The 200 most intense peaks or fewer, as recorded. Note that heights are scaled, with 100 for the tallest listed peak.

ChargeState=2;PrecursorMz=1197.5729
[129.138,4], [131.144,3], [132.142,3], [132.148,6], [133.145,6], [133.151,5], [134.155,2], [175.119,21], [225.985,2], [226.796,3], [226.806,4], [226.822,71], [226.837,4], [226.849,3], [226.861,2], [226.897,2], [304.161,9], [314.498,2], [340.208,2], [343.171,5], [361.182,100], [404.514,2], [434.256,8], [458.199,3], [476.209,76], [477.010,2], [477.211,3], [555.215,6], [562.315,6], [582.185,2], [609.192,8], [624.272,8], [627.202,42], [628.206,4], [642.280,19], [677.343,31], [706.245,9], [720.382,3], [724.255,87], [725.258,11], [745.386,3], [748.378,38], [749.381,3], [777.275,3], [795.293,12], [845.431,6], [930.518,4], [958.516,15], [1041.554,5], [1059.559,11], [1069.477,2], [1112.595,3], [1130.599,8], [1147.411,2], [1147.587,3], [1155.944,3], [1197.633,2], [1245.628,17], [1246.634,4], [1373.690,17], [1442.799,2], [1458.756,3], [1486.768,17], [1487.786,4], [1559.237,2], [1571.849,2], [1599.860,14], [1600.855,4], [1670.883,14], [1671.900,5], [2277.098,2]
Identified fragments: 175.119 [y1 +R] | 304.161 [y2 +E] | 361.182 [y3 +G] | 476.209 [y4 +D] | 627.202 [y5 +C[+47.9847]] | 724.255 [y6 +P] | 795.293 [y7 +A] | 434.256 [b1 +[+304.2071]-E] | 562.315 [b2 +Q] | 677.343 [b3 +D] | 748.378 [b4 +A] | 845.431 [b5 +P] | 958.516 [b6 +I] | 1059.559 [b7 +T] | 1130.599 [b8 +A] | 1245.628 [b9 +D] | 1373.690 [b10 +Q] | 1486.768 [b11 +L] | 1599.860 [b12 +L] | 1670.883 [b13 +A] | 343.171 [y3-H2O] | 458.199 [y4-H2O] | 609.192 [y5-H2O] | 706.245 [y6-H2O] | 777.275 [y7-H2O] | 1041.554 [b7-H2O] | 1112.595 [b8-H2O] | 720.382 [a4] | 930.518 [a6] | 1571.849 [a12] | 129.138 [reporter ion] | 131.144 [reporter ion] | 132.142 [reporter ion] | 132.148 [reporter ion] | 133.145 [reporter ion] | 133.151 [reporter ion] | 134.155 [reporter ion] | 477.211 [y4 iso1] | 628.206 [y5 iso1] | 725.258 [y6 iso1] | 749.381 [b4 iso1] | 1246.634 [b9 iso1] | 1600.855 [b12 iso1] | 1671.900 [b13 iso1]
Sequence: [+304.2071]-EQDAPITADQLLAPC[+47.9847]DGER (90%)
Modified residues: a TMTpro tag on the N-terminus and trioxidation on C15
Elemental formula: C92[13C]7H161N25[15N]2O39S
Matched intensity: 80%
Backbone bonds with an ion: 18 of 18
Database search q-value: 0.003

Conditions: The sample was digested using trypsin. MS used: Orbitrap Fusion Lumos.